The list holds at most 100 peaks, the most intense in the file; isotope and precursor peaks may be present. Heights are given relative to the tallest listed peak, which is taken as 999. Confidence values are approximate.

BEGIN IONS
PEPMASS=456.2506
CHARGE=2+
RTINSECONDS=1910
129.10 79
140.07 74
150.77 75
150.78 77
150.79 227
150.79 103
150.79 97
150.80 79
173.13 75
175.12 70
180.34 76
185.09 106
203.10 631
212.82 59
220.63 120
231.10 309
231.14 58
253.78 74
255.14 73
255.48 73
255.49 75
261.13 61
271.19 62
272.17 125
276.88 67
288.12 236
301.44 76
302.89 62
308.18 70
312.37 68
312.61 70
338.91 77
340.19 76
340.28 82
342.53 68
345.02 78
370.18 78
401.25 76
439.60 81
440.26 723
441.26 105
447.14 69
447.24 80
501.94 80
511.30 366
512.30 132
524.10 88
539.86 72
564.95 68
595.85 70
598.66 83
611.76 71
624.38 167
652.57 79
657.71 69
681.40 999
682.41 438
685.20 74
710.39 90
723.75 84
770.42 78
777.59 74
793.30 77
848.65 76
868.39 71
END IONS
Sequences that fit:
1. TEGLAPAPR (confident)
PTMs: none; Chemical formula: C39H66N12O13; Cleavages seen: 6 of 8; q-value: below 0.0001; Organism: Chlamydomonas reinhardtii; Precursor neutral mass: 910.487 Da; Residues whose order the peaks leave open: T1-E2, P6-A7
Peak assignments: 175.12 is y1, 203.10 is a2, 220.63 is y4++, 231.10 is b2, 255.14 is y2-NH3, 272.17 is y2, 288.12 is b3, 440.26 is y4, 441.26 is y4 isotope, 447.24 is p-H2O++, 511.30 is y5, 512.30 is y5 isotope, 624.38 is y6, 681.40 is y7, 682.41 is y7 isotope

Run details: Derived from Chlamydomonas reinhardtii. Recorded for this sample: material: soluble secretome of mating gametes; extract: SDS-PAGE gel slice, tryptic digest. Protease: trypsin. Data were collected on Orbitrap Fusion.